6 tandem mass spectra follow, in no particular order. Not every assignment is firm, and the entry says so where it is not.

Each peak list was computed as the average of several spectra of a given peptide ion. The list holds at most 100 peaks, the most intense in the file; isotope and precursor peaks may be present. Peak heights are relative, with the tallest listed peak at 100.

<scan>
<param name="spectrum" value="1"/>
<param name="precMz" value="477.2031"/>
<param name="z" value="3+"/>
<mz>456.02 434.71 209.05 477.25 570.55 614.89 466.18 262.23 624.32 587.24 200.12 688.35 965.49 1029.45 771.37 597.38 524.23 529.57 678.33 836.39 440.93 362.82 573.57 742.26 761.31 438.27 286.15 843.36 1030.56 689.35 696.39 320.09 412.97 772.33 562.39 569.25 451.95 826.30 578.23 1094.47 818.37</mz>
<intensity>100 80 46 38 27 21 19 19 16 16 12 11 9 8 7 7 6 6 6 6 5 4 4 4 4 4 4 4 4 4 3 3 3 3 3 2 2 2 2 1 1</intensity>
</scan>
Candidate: HAQEEM(ox)THM(ox)QR 90%
Modified residues: oxidation on M6 and oxidation on M9
Calculated monoisotopic mass: 1428.5874 Da
Protein's organism: Escherichia coli
Labelled peaks: 209.05 b2, 466.18 b4, 587.24 y4, 688.35 y5, 362.82 b6-H2O++, 742.26 b6, 438.27 a4, 286.15 y2-NH3, 843.36 b7, 689.35 y5 13C, 320.09 b3-NH3, 569.25 y4-H2O, 826.30 b7-NH3, 578.23 b5-NH3

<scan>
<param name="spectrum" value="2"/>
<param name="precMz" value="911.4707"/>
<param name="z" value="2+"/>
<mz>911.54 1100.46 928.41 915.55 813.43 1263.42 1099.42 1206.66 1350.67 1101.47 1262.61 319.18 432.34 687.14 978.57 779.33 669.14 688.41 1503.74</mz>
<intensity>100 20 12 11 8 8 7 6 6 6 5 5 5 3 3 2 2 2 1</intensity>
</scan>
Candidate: GSVEN(deam)GAYKAQGVQLTAK 90%
Modified residues: deamidation on N5
Calculated monoisotopic mass: 1820.9268 Da
Protein's organism: Escherichia coli
Labelled peaks: 915.55 y9, 1206.66 y11, 1262.61 b13, 319.18 y3, 432.34 y4, 978.57 b10, 779.33 b8, 1503.74 b15

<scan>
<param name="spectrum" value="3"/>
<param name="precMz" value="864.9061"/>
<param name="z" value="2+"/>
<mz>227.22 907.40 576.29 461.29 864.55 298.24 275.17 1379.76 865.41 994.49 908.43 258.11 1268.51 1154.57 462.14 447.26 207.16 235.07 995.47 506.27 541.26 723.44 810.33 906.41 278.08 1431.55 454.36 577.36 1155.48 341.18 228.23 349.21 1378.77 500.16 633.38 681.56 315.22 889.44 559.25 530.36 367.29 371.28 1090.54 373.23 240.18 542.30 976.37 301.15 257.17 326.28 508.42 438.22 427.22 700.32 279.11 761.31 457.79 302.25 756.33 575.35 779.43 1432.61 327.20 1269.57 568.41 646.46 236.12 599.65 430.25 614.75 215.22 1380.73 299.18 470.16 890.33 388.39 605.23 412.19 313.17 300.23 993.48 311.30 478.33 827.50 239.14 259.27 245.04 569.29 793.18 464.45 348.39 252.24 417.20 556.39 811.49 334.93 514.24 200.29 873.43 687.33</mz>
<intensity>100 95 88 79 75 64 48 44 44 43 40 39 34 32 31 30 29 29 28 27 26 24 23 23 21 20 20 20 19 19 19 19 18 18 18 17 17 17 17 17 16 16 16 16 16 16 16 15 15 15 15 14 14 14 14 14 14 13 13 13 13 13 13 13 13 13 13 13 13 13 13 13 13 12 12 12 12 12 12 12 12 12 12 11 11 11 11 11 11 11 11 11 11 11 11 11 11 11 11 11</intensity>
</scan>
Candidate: LLAYNC(cam)SPSFN(deam)WQK 99%
Modified residues: carbamidomethylation on C6 and deamidation on N11
Calculated monoisotopic mass: 1727.7977 Da
Protein's organism: Escherichia coli
Labelled peaks: 227.22 b2, 907.40 y7, 576.29 y4, 461.29 y3 or b4, 298.24 b3, 275.17 y2, 994.49 y8, 908.43 y7 13C, 258.11 y2-NH3, 1268.51 y10, 1154.57 y9, 995.47 y8 13C, 723.44 y5, 810.33 y6, 1431.55 y11, 454.36 y7++, 577.36 y4 13C, 1155.48 y9 13C, 889.44 y7-H2O, 559.25 y4-NH3, 257.17 y2-H2O, 575.35 b5, 1432.61 y11 13C, 1269.57 y10 13C, 890.33 y7-H2O 13C, 811.49 y6 13C

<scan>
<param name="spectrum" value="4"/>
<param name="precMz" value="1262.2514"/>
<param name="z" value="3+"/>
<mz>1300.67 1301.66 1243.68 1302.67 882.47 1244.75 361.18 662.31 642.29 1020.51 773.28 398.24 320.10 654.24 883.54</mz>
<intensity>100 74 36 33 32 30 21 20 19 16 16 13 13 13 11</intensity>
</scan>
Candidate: MQTEDGQIEESYSISAGLDFPSVGPQHAYLNSTGR 60%
Labelled peaks: 1300.67 y12, 1301.66 y12 13C, 1243.68 y11, 1244.75 y11 13C, 361.18 b3, 662.31 b6, 773.28 b7-NH3

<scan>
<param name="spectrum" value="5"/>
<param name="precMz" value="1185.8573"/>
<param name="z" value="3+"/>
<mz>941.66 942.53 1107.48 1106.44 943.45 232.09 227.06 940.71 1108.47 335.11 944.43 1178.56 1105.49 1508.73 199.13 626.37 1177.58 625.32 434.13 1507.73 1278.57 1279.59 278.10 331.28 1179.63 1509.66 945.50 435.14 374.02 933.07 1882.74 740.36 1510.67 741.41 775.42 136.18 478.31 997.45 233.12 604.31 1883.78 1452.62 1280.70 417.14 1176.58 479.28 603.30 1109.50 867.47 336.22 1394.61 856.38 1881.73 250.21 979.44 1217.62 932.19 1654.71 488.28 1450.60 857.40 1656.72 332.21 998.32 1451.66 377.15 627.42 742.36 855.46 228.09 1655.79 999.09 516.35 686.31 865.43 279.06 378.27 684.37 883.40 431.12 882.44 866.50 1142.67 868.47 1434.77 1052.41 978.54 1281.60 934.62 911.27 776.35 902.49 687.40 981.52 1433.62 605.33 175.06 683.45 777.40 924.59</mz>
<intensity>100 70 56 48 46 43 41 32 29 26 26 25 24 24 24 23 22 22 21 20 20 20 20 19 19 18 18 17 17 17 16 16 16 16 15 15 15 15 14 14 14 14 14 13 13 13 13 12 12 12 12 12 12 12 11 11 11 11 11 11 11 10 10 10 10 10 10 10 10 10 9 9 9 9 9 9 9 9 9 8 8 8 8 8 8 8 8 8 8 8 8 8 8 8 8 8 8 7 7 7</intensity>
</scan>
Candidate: N(deam)YGVVYDALGYTDMLPEFGGDTAYSDDFFVGR 99%
Modified residues: deamidation on N1
Calculated monoisotopic mass: 3554.5500 Da
Protein's organism: Escherichia coli
Labelled peaks: 232.09 y2, 940.71 y17++, 1105.49 y9, 625.32 y5, 331.28 y3, 740.36 y6, 136.18 Imm-Y, 478.31 y4, 997.45 y18++, 417.14 b4-H2O, 1176.58 y10, 979.44 b9-NH3, 855.46 y7, 865.43 b8-H2O, 883.40 b8, 978.54 b9-H2O, 175.06 y1, 924.59 y8-H2O

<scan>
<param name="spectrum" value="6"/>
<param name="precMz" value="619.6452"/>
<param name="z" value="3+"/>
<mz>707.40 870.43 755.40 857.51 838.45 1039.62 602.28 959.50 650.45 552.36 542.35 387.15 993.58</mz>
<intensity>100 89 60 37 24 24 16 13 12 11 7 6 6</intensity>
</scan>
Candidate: LRDVGVDTMYGVAFGEK 90%
Modified residues: none
Calculated monoisotopic mass: 1855.9138 Da
Labelled peaks: 707.40 y7, 870.43 y8, 755.40 b7, 838.45 b8-H2O, 959.50 a9, 650.45 y6

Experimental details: The sample was obtained from Escherichia coli. Ion dissociation was performed by HCD. Fragment masses are of low resolution, good to about 0.5 m/z.